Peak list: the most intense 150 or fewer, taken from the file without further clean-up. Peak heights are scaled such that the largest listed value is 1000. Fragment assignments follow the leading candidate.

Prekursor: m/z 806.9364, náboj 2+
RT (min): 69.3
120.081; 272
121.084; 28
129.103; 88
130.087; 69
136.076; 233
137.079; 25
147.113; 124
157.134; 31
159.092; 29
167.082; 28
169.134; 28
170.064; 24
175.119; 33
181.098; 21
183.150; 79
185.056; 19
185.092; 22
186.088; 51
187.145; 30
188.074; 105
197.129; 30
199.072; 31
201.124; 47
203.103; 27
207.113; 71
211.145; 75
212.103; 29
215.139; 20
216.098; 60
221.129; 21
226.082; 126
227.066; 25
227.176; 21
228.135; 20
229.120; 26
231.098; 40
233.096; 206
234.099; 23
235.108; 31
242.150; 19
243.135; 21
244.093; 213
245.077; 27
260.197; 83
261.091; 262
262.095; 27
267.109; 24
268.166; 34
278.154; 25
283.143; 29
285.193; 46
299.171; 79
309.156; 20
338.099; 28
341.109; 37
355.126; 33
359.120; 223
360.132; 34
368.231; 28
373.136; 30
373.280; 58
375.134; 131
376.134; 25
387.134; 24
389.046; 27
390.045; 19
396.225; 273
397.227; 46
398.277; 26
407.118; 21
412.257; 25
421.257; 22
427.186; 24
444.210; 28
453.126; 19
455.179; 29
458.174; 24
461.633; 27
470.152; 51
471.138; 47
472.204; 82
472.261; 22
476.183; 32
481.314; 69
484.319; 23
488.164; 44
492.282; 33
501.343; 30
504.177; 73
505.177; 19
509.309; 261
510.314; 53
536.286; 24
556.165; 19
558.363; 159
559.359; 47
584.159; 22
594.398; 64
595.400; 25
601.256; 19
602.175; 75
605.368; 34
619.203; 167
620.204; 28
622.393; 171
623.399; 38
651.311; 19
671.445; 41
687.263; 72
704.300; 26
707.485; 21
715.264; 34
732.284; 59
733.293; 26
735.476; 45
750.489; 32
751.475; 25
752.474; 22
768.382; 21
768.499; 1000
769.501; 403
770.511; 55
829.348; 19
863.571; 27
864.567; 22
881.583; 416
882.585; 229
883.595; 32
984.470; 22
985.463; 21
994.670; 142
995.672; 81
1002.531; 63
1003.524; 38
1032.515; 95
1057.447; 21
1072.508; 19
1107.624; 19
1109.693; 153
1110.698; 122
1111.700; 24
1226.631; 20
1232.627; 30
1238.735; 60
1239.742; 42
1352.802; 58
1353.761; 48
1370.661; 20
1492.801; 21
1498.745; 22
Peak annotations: y1-H2O 129.10, y1-NH3 130.09, y1 147.11, internal LP-CO 183.15, internal GQ 186.09, internal DI-CO 201.12, internal LP 211.15, internal EN-CO 216.10, internal EN-H2O 226.08, internal ED-H2O 227.07, internal IL 227.18, internal DI 229.12, a2 233.10, a2 13C 234.10, internal QI 242.15, internal EN 244.09, internal ED 245.08, y2 260.20, b2 261.09, b2 13C 262.10, internal PLG 268.17, internal LGQ 299.17, internal NED-H2O 341.11, internal ENE-H2O 355.13, internal NED 359.12, internal ENE 373.14, y3 373.28, b3 375.13, b3 13C 376.13, internal PLGQ 396.23, internal PLGQ 13C 397.23, internal LGQI 412.26, internal NEDI 472.20, a4 476.18, y4-NH3 484.32, internal ENED 488.16, y4 501.34, b4 504.18, b4 13C 505.18, internal PLGQI 509.31, internal PLGQI 13C 510.31, y5 558.36, b5-NH3 602.18, b5 619.20, b5 13C 620.20, internal PLGQIL 622.39, internal PLGQIL 13C 623.40, y6 671.45, b6-NH3 715.26, b6 732.28, b6 13C 733.29, y7-NH3 751.48, y7-NH3 13C 752.47, y7 768.50, y7 13C 769.50, y7 13C2 770.51, y8 881.58, y8 13C 882.59, y8 13C2 883.60, y9 994.67, y9 13C 995.67, y10 1109.69, y10 13C 1110.70, y10 13C2 1111.70, y11 1238.74, y11 13C 1239.74
Candidate: MENEDILPLGQILK
Estimated confidence: very high
Calculated mass: 1611.8542 Da; Matched intensity: 69%; Bonds covered: 12 of 13; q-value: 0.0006; Neutral mass: 1611.858 Da; Order taken from the database: M1-E2

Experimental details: Peptides were generated by digestion with trypsin. The experiment used HCD for fragmentation.